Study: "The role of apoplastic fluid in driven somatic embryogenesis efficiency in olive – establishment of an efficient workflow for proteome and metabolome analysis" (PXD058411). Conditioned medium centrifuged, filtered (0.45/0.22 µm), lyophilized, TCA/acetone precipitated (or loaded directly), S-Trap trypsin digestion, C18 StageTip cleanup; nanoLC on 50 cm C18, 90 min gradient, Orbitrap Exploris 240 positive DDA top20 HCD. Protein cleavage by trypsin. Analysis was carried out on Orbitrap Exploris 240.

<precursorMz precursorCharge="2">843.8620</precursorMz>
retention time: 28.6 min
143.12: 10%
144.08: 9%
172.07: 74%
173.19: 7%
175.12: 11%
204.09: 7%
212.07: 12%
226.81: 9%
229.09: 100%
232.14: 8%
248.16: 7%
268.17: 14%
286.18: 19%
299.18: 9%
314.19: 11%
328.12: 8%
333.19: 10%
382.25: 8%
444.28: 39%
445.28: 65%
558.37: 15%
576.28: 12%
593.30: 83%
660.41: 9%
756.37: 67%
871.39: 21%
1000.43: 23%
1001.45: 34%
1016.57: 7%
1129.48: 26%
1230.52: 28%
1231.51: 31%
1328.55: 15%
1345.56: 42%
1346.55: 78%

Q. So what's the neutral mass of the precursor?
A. In daltons, 1685.709, from (m/z − 1.00728) × 2.

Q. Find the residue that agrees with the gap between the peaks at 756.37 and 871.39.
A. Observed 115.02, residue mass 115.03, matched to aspartate (D).

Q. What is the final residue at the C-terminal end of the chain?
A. That is arginine (R).

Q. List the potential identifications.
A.
* NGGIDTEEDYPYTGR: firm

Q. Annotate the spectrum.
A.
a(2)+	144.08
b(2)+	172.07
y(1)+	175.12
b(3)-NH3+	212.07
b(3)+	229.09
y(2)+	232.14
y(3)+	333.19
y(5)-NH3+	576.28
y(5)+	593.30
y(6)+	756.37
y(7)+	871.39
y(8)+	1000.43
y(9)+	1129.48
y(10)+	1230.52
y(10)+ isotope	1231.51
y(11)+	1345.56

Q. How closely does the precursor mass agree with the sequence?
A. The expected m/z is 843.8657, making the error -4.4 ppm.